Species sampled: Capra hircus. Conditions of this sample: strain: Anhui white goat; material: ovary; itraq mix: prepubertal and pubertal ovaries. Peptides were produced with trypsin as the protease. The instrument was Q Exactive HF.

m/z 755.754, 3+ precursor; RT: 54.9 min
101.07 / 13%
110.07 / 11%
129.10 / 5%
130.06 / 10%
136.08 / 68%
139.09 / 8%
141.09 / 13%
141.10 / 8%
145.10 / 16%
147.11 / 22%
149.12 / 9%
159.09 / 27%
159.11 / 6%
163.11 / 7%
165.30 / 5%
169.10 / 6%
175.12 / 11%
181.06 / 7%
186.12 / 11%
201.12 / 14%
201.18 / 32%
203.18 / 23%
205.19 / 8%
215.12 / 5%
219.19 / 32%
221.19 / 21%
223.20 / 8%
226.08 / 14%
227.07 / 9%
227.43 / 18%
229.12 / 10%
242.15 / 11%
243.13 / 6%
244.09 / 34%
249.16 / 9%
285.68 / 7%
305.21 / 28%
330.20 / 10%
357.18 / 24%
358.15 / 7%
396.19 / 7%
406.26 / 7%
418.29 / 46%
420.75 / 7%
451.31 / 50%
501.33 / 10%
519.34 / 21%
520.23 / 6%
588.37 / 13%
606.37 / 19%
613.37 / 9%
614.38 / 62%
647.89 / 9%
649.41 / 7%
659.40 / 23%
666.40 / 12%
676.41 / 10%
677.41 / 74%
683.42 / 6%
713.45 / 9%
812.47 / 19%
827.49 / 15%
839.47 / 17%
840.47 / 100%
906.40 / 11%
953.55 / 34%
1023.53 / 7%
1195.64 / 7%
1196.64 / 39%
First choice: [iTRAQ8plex]-ITSAYLQDIENVYK[iTRAQ8plex]
Reliability: 0.99
Lower-ranked matches: none found
Mods: an iTRAQ 8-plex tag on the N-terminus and an iTRAQ 8-plex tag on K14 | Intensity explained: 57% | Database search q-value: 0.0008 | Organism: Capra hircus | Precursor neutral mass: 2264.240 Da | Residues the ladder does not order: Q7-D8, I9-E10
Annotated peaks:
101.07 → Q immonium
136.08 → Y immonium
242.15 → internal LQ
243.13 → internal IE
244.09 → internal QD
305.21 → intact tag
418.29 → b1
451.31 → y1
501.33 → b2-H2O
519.34 → b2
520.23 → internal YLQD
588.37 → b3-H2O
606.37 → b3
614.38 → y2
649.41 → a4
659.40 → b4-H2O
677.41 → b4
713.45 → y3
812.47 → a5
827.49 → y4
840.47 → b5
953.55 → b6
1196.64 → b8